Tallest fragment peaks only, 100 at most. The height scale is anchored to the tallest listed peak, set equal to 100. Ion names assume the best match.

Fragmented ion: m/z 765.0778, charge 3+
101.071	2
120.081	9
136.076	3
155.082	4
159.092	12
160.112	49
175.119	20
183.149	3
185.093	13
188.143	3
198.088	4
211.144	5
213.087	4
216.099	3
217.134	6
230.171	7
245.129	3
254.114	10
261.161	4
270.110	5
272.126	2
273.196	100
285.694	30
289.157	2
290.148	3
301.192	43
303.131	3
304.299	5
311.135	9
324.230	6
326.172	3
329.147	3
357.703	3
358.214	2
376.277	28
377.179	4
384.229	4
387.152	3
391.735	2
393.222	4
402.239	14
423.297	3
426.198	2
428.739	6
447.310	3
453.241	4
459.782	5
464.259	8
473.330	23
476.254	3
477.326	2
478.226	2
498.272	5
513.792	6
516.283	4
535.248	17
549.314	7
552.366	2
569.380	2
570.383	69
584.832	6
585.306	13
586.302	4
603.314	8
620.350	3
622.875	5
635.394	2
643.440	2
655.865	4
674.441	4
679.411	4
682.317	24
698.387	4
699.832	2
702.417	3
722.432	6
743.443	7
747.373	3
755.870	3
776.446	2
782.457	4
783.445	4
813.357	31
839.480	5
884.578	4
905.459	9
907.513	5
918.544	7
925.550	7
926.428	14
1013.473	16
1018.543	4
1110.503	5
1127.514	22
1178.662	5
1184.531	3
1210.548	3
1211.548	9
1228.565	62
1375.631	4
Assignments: 120.081 is imm. F, 159.092 is imm. W, 185.093 is b2, 198.088 is int(ASG-H2O), 216.099 is int(ASG), 230.171 is tag ion, 254.114 is b3-H2O, 270.110 is int(GPD), 272.126 is b3, 285.694 is y3²⁺, 311.135 is b4-H2O, 324.230 is int(PLL), 329.147 is b4, 358.214 is int(FPL), 376.277 is y1, 391.735 is y5²⁺, 423.297 is int(PLLV), 426.198 is b5, 473.330 is y2, 570.383 is y3, 585.306 is y9²⁺, 782.457 is y5, 839.480 is y6
Assignment: (ac)-AASGPFPLLVEGSWGPDPPK(tmt)
Est. probability: 0.99
Formula: C105[13C]4H162N23[15N]O30 | Calculated mass: 2292.1993 Da | Explained intensity: 28% | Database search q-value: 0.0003

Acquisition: Sample organism: Rattus norvegicus. Sample details: material: adenohypophysis; multiplexed conditions: negative control and GnRH (gonadorelin) treated. The digesting enzyme was trypsin. Instrument: Q Exactive HF (fragmentation by HCD).